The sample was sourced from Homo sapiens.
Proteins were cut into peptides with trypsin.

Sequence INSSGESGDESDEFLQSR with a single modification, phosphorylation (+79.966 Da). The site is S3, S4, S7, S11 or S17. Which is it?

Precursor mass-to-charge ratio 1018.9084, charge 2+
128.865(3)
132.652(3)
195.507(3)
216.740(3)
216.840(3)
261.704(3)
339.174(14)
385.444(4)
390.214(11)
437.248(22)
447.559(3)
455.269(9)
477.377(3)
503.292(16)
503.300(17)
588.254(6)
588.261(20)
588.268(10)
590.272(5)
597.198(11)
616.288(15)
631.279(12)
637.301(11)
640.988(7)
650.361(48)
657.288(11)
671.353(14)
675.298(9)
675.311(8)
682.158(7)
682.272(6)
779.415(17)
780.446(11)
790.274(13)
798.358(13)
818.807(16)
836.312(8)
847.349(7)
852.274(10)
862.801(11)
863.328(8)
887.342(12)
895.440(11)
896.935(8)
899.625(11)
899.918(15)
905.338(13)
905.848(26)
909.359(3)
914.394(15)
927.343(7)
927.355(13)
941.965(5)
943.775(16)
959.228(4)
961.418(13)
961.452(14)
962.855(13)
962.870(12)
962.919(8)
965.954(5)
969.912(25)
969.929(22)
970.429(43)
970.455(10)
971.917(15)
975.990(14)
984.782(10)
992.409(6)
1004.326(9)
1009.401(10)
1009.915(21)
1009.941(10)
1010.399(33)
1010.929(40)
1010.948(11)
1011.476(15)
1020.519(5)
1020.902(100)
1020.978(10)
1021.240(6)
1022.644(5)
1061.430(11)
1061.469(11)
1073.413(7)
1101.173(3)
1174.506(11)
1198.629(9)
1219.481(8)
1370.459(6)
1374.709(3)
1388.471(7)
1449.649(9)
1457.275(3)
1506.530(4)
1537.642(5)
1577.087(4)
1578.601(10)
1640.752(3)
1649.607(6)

What is seen for b7+ at 675.298, b9+ at 847.349 and y8+ at 1061.430 fits S11 and does not fit S7. S11 accounts for y4+ at 503.292, y5+ at 650.361 and y6+ at 779.415, which S17 cannot do. b6+ at 588.261, y8+ at 1061.430 and y13+ at 1578.601 will fit S11 but will not fit S4. Position of the modification: S11. Written out: INSSGESGDES[+79.9663]DEFLQSR.

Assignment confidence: very high, 98%
Explained peaks: 390.214: y3+, 503.292: y4+, 650.361: y5+, 779.415: y6+, 1061.430: y8+, 1578.601: y13+, 905.338: y16++, 588.261: b6+, 675.298: b7+, 847.349: b9+, 1537.642: y14-H3PO4+, 657.288: b7-H2O+, 969.912: p-H3PO4++, 1009.915: p-H2O++, 1010.399: p-NH3++